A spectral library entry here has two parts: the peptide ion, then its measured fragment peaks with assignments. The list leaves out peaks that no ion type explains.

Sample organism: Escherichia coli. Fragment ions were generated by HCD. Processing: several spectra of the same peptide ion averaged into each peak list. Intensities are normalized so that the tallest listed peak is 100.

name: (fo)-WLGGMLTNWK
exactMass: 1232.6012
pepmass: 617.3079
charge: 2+
peaks:
  129.103: 41  # y1-H2O
  130.086: 22  # y1-NH3
  147.113: 29  # y1
  159.092: 42  # imm. W
  171.113: 12  # int. LG
  197.128: 12  # int. LT-H2O
  215.140: 14  # int. LT
  216.098: 19  # int. TN
  246.091: 18  # int. GGM
  300.172: 50  # a2
  316.167: 13  # y2-NH3
  328.166: 75  # b2
  333.193: 51  # y2
  385.188: 37  # b3
  430.210: 19  # y3-NH3
  442.209: 74  # b4
  447.236: 43  # y3
  531.255: 15  # y4-NH3
  548.283: 55  # y4
  643.356: 12  # y5-H2O
  661.368: 44  # y5
  792.408: 13  # y6
  849.431: 28  # y7
  906.452: 100  # y8
Reliability: 99%